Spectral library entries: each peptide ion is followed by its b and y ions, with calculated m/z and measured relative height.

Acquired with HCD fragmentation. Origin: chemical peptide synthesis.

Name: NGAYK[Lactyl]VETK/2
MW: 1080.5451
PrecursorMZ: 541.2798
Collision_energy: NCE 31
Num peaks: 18
147.113 61 y1
172.072 94 b2
243.109 85 b3
248.160 38 y2
338.697 4 y5²⁺
353.182 5 b6²⁺
377.203 26 y3
406.172 2 b4
420.229 26 y6²⁺
455.748 11 y7²⁺
476.271 55 y4
484.258 10 y8²⁺
606.288 3 b5
676.388 69 y5
834.399 3 b7
839.451 100 y6
910.488 11 y7
967.509 12 y8

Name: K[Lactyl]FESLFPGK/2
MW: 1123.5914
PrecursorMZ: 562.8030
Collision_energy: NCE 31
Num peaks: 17
147.113 14 y1
204.134 12 y2
281.173 1 y5²⁺
301.187 100 y3
348.192 17 b2
389.211 2 y7²⁺
448.255 18 y4
462.745 1 y8²⁺
477.234 22 b3
561.340 5 y5
564.266 2 b4
648.372 10 y6
677.350 4 b5
777.414 21 y7
824.419 2 b6
924.483 9 y8
978.493 1 b8

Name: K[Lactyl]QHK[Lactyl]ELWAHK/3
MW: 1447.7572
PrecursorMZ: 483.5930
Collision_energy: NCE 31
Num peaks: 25
147.113 100 y1
233.624 5 b3²⁺
271.148 9 y4²⁺
284.172 38 y2
327.690 5 y5²⁺
333.682 24 b4²⁺
355.209 42 y3
398.203 43 b5²⁺
454.745 8 b6²⁺
466.241 93 b3
492.269 7 y7²⁺
541.288 50 y4
547.785 3 b7²⁺
560.799 41 y8²⁺
583.304 8 b8²⁺
624.828 1 y9²⁺
651.833 3 b9²⁺
654.372 31 y5
666.357 14 b4
783.415 21 y6
795.400 29 b5
908.484 22 b6
983.531 3 y7
1094.563 3 b7
1165.600 11 b8

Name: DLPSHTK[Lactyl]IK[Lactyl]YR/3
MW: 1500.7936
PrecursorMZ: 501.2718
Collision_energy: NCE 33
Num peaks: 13
175.119 66 y1
229.118 30 b2
338.182 23 y2
476.777 3 y6²⁺
538.298 48 y3
545.306 56 y7²⁺
588.822 44 y8²⁺
637.349 93 y9²⁺
651.382 53 y4
851.499 60 y5
952.546 100 y6
1089.605 20 y7
1176.637 17 y8

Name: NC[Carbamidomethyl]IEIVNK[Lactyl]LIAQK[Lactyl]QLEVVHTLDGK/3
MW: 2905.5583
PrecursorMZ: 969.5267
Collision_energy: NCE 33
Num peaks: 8
147.113 100 y1
204.134 43 y2
319.161 28 y3
533.293 26 y5
670.352 47 y6
997.531 22 y9
1238.674 38 y11
1637.886 28 y14